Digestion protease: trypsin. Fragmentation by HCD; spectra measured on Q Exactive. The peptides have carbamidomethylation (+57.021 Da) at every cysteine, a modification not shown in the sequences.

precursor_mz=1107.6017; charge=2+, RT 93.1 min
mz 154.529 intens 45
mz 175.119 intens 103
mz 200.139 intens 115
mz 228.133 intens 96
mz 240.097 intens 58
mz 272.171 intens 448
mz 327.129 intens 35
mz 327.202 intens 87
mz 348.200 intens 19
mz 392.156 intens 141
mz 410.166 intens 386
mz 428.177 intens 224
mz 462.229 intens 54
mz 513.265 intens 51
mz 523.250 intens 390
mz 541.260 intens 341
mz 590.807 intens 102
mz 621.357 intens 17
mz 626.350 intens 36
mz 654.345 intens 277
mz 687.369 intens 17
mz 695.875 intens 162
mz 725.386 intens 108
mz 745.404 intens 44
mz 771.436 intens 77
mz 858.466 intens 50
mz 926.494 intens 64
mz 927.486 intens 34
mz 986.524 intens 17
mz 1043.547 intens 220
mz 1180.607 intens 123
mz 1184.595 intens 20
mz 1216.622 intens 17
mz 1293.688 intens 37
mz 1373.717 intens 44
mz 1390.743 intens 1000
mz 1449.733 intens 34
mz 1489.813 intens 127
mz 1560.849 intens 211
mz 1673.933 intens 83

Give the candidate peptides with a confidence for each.
[Gln->pyro-Glu]-QQSTLIAVPLHGQSPLVTGER 0.99

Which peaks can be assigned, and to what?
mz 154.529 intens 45 none
mz 175.119 intens 103 y(1)
mz 200.139 intens 115 none
mz 228.133 intens 96 none
mz 240.097 intens 58 b(2)
mz 272.171 intens 448 none
mz 327.129 intens 35 b(3)
mz 327.202 intens 87 none
mz 348.200 intens 19 internal-PLH
mz 392.156 intens 141 none
mz 410.166 intens 386 b(4)-H2O
mz 428.177 intens 224 b(4)
mz 462.229 intens 54 y(4)
mz 513.265 intens 51 a(5)
mz 523.250 intens 390 b(5)-H2O
mz 541.260 intens 341 b(5)
mz 590.807 intens 102 y(11) 2+
mz 621.357 intens 17 none
mz 626.350 intens 36 a(6)
mz 654.345 intens 277 b(6)
mz 687.369 intens 17 none
mz 695.875 intens 162 y(13) 2+
mz 725.386 intens 108 b(7)
mz 745.404 intens 44 y(14) 2+
mz 771.436 intens 77 y(7)
mz 858.466 intens 50 y(8)
mz 926.494 intens 64 none
mz 927.486 intens 34 none
mz 986.524 intens 17 y(9)
mz 1043.547 intens 220 y(10)
mz 1180.607 intens 123 y(11)
mz 1184.595 intens 20 none
mz 1216.622 intens 17 none
mz 1293.688 intens 37 y(12)
mz 1373.717 intens 44 y(13)-NH3
mz 1390.743 intens 1000 y(13)
mz 1449.733 intens 34 none
mz 1489.813 intens 127 y(14)
mz 1560.849 intens 211 y(15)
mz 1673.933 intens 83 y(16)

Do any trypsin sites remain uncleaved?
Missed sites: 0.

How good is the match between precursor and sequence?
The m/z should be 1107.5975 in theory, so the error is +3.8 ppm.